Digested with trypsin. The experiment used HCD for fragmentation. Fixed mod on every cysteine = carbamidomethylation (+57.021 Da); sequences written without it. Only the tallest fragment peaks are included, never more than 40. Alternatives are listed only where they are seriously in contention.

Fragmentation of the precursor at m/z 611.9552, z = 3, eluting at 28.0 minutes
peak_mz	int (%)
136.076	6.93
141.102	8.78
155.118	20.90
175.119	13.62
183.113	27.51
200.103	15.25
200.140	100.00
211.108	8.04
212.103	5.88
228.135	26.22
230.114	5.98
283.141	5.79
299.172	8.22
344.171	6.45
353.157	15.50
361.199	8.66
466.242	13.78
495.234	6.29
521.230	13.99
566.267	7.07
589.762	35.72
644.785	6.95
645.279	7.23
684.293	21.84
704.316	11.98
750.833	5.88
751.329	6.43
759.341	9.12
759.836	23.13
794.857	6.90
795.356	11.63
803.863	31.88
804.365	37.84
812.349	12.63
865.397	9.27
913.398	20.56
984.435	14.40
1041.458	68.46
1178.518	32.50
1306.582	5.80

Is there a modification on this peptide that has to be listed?
Nope.

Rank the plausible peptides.
NLAQTQHGATQYCWR (very strong)

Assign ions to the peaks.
{"136.076": "imm Y", "175.119": "y1", "200.103": "internal-AQ", "200.140": "a2", "211.108": "b2-NH3", "212.103": "internal-QT-H2O", "228.135": "b2", "230.114": "internal-QT", "299.172": "b3", "344.171": "y2-NH3", "361.199": "y2", "495.234": "internal-QTQH", "521.230": "y3", "589.762": "y9^2", "644.785": "y10-H2O^2", "645.279": "y10-NH3^2", "684.293": "y4", "704.316": "y11^2", "759.341": "y12-H2O^2", "759.836": "y12-NH3^2", "794.857": "y13-H2O^2", "795.356": "y13-NH3^2", "803.863": "y13^2", "804.365": "y13^2 isotope", "812.349": "y5", "913.398": "y6", "984.435": "y7", "1041.458": "y8", "1178.518": "y9", "1306.582": "y10"}

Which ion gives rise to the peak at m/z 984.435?
m/z 984.435 is due to y7, that is, the last 7 residues (ATQYCWR), charge 1+.

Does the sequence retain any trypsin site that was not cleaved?
It has none.